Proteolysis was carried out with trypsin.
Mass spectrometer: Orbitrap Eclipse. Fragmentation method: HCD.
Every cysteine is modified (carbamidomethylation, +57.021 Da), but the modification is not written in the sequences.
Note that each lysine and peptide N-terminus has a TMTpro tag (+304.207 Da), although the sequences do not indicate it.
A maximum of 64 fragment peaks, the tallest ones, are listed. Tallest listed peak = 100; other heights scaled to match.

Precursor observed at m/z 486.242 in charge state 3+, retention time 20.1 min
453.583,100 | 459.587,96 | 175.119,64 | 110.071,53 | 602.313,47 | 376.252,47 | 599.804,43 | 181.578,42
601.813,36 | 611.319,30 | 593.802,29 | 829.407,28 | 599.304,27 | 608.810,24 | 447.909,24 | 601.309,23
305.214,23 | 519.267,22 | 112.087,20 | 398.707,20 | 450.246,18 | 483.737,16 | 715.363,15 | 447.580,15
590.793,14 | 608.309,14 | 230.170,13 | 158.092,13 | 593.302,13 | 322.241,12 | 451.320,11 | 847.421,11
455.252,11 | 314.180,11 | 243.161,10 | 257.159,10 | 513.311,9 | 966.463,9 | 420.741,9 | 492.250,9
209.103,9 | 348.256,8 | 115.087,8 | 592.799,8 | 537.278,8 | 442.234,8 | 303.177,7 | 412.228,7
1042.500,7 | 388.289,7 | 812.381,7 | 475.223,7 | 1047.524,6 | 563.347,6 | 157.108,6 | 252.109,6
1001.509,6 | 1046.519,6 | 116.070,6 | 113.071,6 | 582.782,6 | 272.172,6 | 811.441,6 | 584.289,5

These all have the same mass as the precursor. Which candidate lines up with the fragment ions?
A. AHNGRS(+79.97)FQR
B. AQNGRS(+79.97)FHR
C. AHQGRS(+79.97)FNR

Best fit: A
Matched b and y ions by option: 8 for A, 2 for B and 4 for C.

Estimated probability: 0.99
Matched peaks:
110.07,immonium H
112.09,immonium R-NH3
157.11,y1-H2O
158.09,y1-NH3
175.12,y1
257.16,b2(2+)
303.18,y2
305.21,intact tag
314.18,b3(2+)
348.26,a1
376.25,b1
412.23,b5-NH3(2+)
420.74,b5(2+)
450.25,y3
453.58,precursor-H3PO4(3+)
455.25,b6-H3PO4(2+)
492.25,y8-H3PO4(2+)
513.31,b2
519.27,y4-H3PO4